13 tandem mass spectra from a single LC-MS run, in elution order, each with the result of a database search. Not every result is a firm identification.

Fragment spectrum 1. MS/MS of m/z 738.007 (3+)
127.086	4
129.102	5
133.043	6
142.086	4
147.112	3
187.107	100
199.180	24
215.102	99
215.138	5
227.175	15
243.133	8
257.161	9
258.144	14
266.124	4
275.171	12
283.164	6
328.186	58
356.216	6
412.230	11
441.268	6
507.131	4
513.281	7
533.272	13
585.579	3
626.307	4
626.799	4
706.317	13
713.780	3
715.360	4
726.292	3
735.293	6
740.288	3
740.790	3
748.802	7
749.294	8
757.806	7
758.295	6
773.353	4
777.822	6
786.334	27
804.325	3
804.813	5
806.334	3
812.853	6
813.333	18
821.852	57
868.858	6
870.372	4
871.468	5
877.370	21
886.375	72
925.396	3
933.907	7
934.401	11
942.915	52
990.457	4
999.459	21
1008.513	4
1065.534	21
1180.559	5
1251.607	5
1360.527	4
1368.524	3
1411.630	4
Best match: DVLLEAC[Carbamidomethyl]C[Carbamidomethyl]ADGHRMATHQK
Conf.: 0.99
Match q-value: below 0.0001 | Cleavage: one end was not made by the enzyme | Residues whose order the peaks leave open: D1-V2, H12-R13, M14-A15
Fragment matches:
  129.102 y1-18
  133.043 immonium C(cam)
  147.112 y1
  187.107 a2
  199.180 internal LL-28
  215.102 b2
  215.138 internal LE-28
  227.175 internal LL
  243.133 internal LE
  257.161 y2-18
  258.144 y2-17
  266.124 internal HQ
  275.171 y2
  328.186 b3
  356.216 internal LLE
  412.230 y3
  441.268 b4
  507.131 internal C[Carbamidomethyl]C[Carbamidomethyl]AD
  513.281 y4
  533.272 y9^2
  626.307 y11^2
  706.317 y12^2
  715.360 y6
  777.822 y13-17^2
  786.334 y13^2
  806.334 b14-17^2
  812.853 y14-18^2
  813.333 y14-17^2
  821.852 y14^2
  877.370 y15-18^2
  886.375 y15^2
  933.907 y16-18^2
  934.401 y16-17^2
  942.915 y16^2
  990.457 y17-18^2
  999.459 y17^2
  1008.513 y8
  1065.534 y9
  1180.559 y10
  1251.607 y11
  1411.630 y12

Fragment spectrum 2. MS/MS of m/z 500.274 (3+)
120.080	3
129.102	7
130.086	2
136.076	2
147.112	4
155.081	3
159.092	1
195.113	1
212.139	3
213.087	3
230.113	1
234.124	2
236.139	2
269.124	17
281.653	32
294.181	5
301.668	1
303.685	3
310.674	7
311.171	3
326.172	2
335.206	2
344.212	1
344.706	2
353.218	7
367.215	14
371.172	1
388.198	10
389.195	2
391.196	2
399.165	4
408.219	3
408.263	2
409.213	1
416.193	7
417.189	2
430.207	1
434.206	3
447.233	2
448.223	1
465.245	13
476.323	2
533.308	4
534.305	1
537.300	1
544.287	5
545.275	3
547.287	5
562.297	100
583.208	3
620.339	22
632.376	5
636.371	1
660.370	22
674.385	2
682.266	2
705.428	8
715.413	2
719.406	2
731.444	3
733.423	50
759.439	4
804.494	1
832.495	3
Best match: [Carbamidomethyl]-MKPVPDLVPGNFK
Conf.: 0.50
Runners-up: MKPVPD[Carbamidomethyl]LVPGNFK, probability 0.20
Fragment matches for the first candidate:
  120.080 immonium F
  129.102 y1-18
  130.086 y1-17
  147.112 y1
  269.124 internal PGN
  281.653 y5^2
  294.181 y2
  326.172 internal PDL
  391.196 y3-17
  408.219 y3
  416.193 internal PGNF
  447.233 y4-18
  448.223 y4-17
  465.245 y4
  545.275 y5-17
  562.297 y5

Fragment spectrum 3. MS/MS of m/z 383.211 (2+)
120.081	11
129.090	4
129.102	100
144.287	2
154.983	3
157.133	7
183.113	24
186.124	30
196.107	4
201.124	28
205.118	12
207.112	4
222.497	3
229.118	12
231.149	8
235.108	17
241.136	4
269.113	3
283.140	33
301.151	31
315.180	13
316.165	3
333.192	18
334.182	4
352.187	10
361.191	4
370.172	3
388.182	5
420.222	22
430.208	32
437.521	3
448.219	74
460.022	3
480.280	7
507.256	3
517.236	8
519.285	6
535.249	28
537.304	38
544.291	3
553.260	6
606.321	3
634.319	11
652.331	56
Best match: LDGKFSV
Conf.: 0.99
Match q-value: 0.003 | Cleavage: one end was not made by the enzyme | Residues whose order the peaks leave open: S6-V7
Fragment matches:
  120.081 immonium F
  201.124 a2
  205.118 y2
  229.118 b2
  301.151 internal DGK
  333.192 internal GKF
  352.187 y3
  420.222 internal GKFS
  448.219 internal DGKF
  480.280 y4
  537.304 y5
  634.319 y6-18
  652.331 y6

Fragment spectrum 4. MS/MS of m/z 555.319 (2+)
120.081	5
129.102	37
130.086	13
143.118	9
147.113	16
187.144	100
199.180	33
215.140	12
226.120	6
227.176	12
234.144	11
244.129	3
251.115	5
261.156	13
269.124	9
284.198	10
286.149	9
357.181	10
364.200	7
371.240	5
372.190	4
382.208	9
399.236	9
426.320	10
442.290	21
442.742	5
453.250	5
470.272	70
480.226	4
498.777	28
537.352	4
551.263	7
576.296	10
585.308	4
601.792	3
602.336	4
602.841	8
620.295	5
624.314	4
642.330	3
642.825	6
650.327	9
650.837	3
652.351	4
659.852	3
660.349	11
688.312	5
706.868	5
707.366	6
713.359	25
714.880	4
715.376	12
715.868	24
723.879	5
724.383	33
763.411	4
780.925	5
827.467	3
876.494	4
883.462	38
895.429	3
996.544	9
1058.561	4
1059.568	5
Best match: ILGIHNEVSK
Conf.: 0.99
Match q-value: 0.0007 | Cleavage: one end was not made by the enzyme | Residues whose order the peaks leave open: N6-V8
Fragment matches:
  129.102 y1-18
  130.086 y1-17
  147.113 y1
  199.180 a2
  227.176 b2
  234.144 y2
  284.198 b3
  357.181 y6^2
  498.777 y9^2
  576.296 y5
  713.359 y6
  876.494 b8
  883.462 y8
  996.544 y9

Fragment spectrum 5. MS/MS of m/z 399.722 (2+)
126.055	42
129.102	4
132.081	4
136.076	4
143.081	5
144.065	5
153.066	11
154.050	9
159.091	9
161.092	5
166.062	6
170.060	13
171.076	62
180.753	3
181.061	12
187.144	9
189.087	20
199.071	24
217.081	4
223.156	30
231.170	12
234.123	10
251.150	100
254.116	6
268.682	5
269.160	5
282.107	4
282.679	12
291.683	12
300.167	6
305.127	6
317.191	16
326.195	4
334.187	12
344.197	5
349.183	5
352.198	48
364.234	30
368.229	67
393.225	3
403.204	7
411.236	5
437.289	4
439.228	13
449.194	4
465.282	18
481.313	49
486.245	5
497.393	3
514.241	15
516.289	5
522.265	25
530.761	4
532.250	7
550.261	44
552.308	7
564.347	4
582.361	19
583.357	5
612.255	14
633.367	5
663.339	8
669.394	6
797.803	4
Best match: ESTLHLV
Conf.: 0.99
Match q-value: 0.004 | Cleavage: one end was not made by the enzyme | Residues whose order the peaks leave open: L6-V7
Fragment matches:
  189.087 a2
  199.071 b2-18
  217.081 b2
  231.170 y2
  282.679 y5-18^2
  291.683 y5^2
  326.195 y6-18^2
  334.187 internal TLH-18
  352.198 internal TLH
  364.234 internal LHL
  368.229 y3
  439.228 internal STLH
  465.282 internal TLHL
  481.313 y4
  550.261 b5-18
  564.347 y5-18
  582.361 y5
  663.339 b6-18
  669.394 y6

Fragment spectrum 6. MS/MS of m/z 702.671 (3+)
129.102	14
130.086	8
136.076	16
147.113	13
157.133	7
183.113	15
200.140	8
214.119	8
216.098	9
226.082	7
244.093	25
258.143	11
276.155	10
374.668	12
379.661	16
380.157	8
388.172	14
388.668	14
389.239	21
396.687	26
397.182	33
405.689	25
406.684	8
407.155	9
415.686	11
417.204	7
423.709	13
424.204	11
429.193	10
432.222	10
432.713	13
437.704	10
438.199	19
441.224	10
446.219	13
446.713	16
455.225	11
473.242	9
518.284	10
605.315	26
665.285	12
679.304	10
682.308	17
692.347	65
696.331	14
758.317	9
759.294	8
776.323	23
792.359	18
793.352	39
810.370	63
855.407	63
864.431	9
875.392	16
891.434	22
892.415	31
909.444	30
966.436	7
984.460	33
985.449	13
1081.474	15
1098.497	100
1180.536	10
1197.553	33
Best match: QVKD[Dehydrated]NENVVNEYSSELEK
Conf.: 0.55
Runners-up: QVKDNE[Dehydrated]NVVNEYSSELEK, probability 0.30
Fragment matches for the first candidate:
  129.102 y1-18
  130.086 y1-17
  136.076 immonium Y
  147.113 y1
  200.140 a2
  214.119 internal NV
  216.098 internal NE-28
  226.082 internal NE-18
  244.093 internal NE
  258.143 y2-18
  276.155 y2
  389.239 y3
  396.687 b7-18^2
  397.182 b7-17^2
  405.689 b7^2
  407.155 internal NEY
  446.219 b8-18^2
  446.713 b8-17^2
  455.225 b8^2
  518.284 y4
  605.315 y5
  679.304 b6-17
  692.347 y6
  696.331 b6
  792.359 b7-18
  793.352 b7-17
  810.370 b7
  855.407 y7
  891.434 b8-18
  892.415 b8-17
  909.444 b8
  966.436 y8-18
  984.460 y8
  1081.474 y9-17
  1098.497 y9
  1180.536 y10-17
  1197.553 y10

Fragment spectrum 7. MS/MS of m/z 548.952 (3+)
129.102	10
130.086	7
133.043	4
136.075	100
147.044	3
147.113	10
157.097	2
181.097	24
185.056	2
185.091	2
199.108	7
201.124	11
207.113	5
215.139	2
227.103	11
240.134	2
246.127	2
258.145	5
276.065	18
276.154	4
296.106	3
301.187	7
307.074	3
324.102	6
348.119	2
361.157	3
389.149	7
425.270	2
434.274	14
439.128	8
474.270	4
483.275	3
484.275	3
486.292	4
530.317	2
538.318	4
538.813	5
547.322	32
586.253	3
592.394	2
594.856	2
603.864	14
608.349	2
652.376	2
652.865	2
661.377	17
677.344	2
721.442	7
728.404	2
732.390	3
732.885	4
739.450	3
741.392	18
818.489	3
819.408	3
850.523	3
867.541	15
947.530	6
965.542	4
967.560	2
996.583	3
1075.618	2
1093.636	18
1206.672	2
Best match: YC[Carbamidomethyl]DLPEPRKPLEK
Conf.: 0.99
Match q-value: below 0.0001 | Cleavage: one end was not made by the enzyme | Residues whose order the peaks leave open: P7-K9, P10-L11
Fragment matches:
  129.102 y1-18
  130.086 y1-17
  133.043 immonium C(cam)
  136.075 immonium Y
  147.113 y1
  199.108 internal PE-28
  227.103 internal PE
  258.145 y2-18
  276.065 internal C[Carbamidomethyl]D
  276.154 y2
  296.106 a2
  324.102 b2
  389.149 internal C[Carbamidomethyl]DL
  425.270 y7-18^2
  434.274 y7^2
  439.128 b3
  486.292 y4
  538.318 y9-18^2
  538.813 y9-17^2
  547.322 y9^2
  592.394 internal PRKPL
  594.856 y10-18^2
  603.864 y10^2
  608.349 internal PEPRK
  652.376 y11-18^2
  652.865 y11-17^2
  661.377 y11^2
  732.390 y12-18^2
  732.885 y12-17^2
  741.392 y12^2
  867.541 y7
  996.583 y8
  1075.618 y9-18
  1093.636 y9

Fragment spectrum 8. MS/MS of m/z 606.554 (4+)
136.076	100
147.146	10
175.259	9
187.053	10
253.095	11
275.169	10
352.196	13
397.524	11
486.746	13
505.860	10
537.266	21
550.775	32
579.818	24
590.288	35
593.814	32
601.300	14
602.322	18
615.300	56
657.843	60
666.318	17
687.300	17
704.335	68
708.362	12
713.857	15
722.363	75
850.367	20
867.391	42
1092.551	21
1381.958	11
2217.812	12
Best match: LTHDSSIRYLQEIYNSNNQK
Conf.: 0.90
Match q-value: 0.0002 | Cleavage: one end was not made by the enzyme | Residues whose order the peaks leave open: L1-H3, D4-Y9, S16-N18, Q19-K20
Fragment matches:
  136.076 immonium Y
  275.169 y2
  352.196 b3
  537.266 b9^2
  590.288 y5
  593.814 b10^2
  657.843 b11^2
  687.300 y6-17
  704.335 y6
  713.857 b12-17^2
  722.363 b12^2
  850.367 y7-17
  867.391 y7

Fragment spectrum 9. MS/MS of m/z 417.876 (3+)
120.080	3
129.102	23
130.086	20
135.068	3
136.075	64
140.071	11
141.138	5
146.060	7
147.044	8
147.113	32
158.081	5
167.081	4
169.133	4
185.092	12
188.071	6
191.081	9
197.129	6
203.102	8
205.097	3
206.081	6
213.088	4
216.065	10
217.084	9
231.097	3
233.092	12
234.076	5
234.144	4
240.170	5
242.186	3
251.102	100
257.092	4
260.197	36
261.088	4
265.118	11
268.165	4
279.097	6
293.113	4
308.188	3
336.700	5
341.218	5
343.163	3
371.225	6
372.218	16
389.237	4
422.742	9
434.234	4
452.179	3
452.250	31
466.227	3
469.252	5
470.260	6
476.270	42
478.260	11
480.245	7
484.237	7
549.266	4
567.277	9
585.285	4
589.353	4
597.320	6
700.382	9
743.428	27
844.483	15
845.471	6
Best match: DYETAT[Dehydrated]LSEIK
Conf.: 0.90
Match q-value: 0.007 | Residues whose order the peaks leave open: D1-Y2
Fragment matches:
  129.102 y1-18
  130.086 y1-17
  136.075 immonium Y
  147.113 y1
  169.133 internal T[Dehydrated]L-28
  197.129 internal T[Dehydrated]L
  203.102 internal ET-28
  213.088 internal ET-18
  217.084 internal SE
  231.097 internal ET
  242.186 y2-18
  251.102 a2
  260.197 y2
  261.088 b2-18
  265.118 internal YE-28
  268.165 internal AT[Dehydrated]L
  279.097 b2
  293.113 internal YE
  336.700 y6^2
  371.225 y3-18
  372.218 y7^2
  389.237 y3
  422.742 y8^2
  476.270 y4
  478.260 y9-18^2
  589.353 y5
  743.428 y7
  844.483 y8

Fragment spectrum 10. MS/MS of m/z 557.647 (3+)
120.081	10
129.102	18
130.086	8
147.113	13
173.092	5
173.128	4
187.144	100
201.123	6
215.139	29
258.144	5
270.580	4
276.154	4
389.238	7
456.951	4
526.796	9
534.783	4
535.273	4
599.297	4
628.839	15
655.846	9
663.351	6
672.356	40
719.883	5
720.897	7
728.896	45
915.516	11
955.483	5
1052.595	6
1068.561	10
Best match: TLLSGFHALRADLEK
Conf.: 0.99
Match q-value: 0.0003 | Cleavage: one end was not made by the enzyme | Residues whose order the peaks leave open: T1-L2, G5-F6, A8-D12
Fragment matches:
  120.081 immonium F
  129.102 y1-18
  130.086 y1-17
  147.113 y1
  173.128 internal LS-28
  187.144 a2
  201.123 internal LS
  215.139 b2
  258.144 y2-18
  276.154 y2
  389.238 y3
  526.796 y9^2
  628.839 y11^2
  663.351 y12-18^2
  672.356 y12^2
  728.896 y13^2
  915.516 y8

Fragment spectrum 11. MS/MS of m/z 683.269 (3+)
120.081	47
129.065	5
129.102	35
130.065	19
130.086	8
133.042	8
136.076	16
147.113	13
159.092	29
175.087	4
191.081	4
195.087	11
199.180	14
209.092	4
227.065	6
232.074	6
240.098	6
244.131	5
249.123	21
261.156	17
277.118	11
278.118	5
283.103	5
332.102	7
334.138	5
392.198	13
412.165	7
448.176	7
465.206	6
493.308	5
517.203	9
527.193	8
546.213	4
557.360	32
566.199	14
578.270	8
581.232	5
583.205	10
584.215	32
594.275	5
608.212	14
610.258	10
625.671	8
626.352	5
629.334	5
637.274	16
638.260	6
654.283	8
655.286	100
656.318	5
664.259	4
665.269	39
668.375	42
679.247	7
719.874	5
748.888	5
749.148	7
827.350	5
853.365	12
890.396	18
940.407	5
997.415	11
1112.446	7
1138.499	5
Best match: FEGNC[Carbamidomethyl]AEQDGSGW[Dioxidation]WMNK
Conf.: 0.50
Runners-up: FEGNC[Carbamidomethyl]AEQDGSGWW[Dioxidation]MNK, probability 0.35
Fragment matches for the first candidate:
  120.081 immonium F
  129.102 y1-18
  130.086 y1-17
  133.042 immonium C(cam)
  147.113 y1
  159.092 immonium W
  244.131 y2-17
  249.123 a2
  261.156 y2
  277.118 b2
  332.102 internal GNC[Carbamidomethyl]
  334.138 b3
  392.198 y3
  448.176 b4
  578.270 y4
  608.212 b5
  679.247 b6
  853.365 y6
  940.407 y7
  997.415 y8
  1112.446 y9

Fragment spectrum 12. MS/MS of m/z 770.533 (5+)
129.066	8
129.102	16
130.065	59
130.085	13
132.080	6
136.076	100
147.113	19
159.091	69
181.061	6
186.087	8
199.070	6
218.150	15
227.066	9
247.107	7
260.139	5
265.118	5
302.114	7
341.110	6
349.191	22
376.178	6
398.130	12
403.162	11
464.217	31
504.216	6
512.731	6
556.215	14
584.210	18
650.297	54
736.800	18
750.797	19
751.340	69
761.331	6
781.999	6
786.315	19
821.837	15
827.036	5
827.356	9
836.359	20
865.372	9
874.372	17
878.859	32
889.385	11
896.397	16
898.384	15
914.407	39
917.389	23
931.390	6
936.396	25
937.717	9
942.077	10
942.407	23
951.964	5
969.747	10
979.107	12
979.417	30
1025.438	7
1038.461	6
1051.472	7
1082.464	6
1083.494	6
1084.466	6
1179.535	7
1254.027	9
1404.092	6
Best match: [Glu->pyro-Glu]-EDGGGWWYNRC[Carbamidomethyl]HAANPNGRYYWGGQYTWDMAK
Conf.: 0.65
Fragment matches:
  129.102 y1-18
  130.085 y1-17
  136.076 immonium Y
  147.113 y1
  159.091 immonium W
  186.087 internal AN
  199.070 a2
  218.150 y2
  227.066 b2
  247.107 internal YT-18
  265.118 internal YT
  302.114 internal WD
  341.110 b4
  349.191 y3
  376.178 y6^2
  398.130 b5
  403.162 internal TWD
  464.217 y4
  512.731 y8-18^2
  556.215 a6
  584.210 b6
  650.297 y5
  750.797 b12^2
  751.340 y6
  781.999 b20^3
  786.315 b13^2
  821.837 b14^2
  836.359 b21^3
  878.859 b15^2
  896.397 y7-18
  898.384 b22^3
  914.407 y7
  917.389 b23^3
  936.396 b24^3
  1025.438 y8-17
  1038.461 y17-17^2
  1082.464 y9-17
  1254.027 b21^2
  1404.092 b24^2

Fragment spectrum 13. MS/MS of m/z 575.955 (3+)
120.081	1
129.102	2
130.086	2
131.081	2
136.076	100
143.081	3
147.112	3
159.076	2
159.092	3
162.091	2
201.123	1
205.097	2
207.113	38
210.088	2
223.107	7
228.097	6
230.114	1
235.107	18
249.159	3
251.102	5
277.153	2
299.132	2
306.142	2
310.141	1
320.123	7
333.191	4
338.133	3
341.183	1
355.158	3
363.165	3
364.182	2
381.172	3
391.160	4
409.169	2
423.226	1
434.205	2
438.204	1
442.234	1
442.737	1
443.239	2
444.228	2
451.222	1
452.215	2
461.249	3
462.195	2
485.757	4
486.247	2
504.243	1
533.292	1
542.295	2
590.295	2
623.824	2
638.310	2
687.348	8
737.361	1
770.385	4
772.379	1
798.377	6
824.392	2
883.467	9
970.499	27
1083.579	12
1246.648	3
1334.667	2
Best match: YAASSYLSLT[Dehydrated]PEQWK
Conf.: 0.85
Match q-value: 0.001 | Residues whose order the peaks leave open: Y1-A2
Fragment matches:
  129.102 y1-18
  130.086 y1-17
  131.081 internal AS-28
  136.076 immonium Y
  143.081 internal AA
  147.112 y1
  159.076 internal AS
  159.092 immonium W
  201.123 internal LS
  207.113 a2
  223.107 internal SY-28
  230.114 internal AAS
  235.107 b2
  249.159 internal YL-28
  251.102 internal SY
  277.153 internal YL
  306.142 b3
  310.141 internal T[Dehydrated]PE
  320.123 internal SSY-18
  333.191 y2
  338.133 internal SSY
  355.158 internal PEQ
  409.169 internal ASSY
  423.226 internal LT[Dehydrated]PE
  442.234 y7^2
  443.239 y3-18
  444.228 y3-17
  451.222 internal SSYL
  461.249 y3
  462.195 b5-18
  485.757 y8^2
  533.292 y9-18^2
  542.295 y9^2
  590.295 y4
  623.824 y10^2
  687.348 y5
  737.361 y13-18^2
  770.385 y6
  883.467 y7
  970.499 y8
  1083.579 y9
  1246.648 y10

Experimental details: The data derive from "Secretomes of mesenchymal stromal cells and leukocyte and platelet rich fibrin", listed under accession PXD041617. This one is from Homo sapiens. Experimental condition: material: L-PRF conditioned medium; extract: conditioned medium, 3 kDa ultrafiltration. Proteins were proteolysed with trypsin. MS/MS on LTQ Orbitrap Elite, fragmentation by HCD.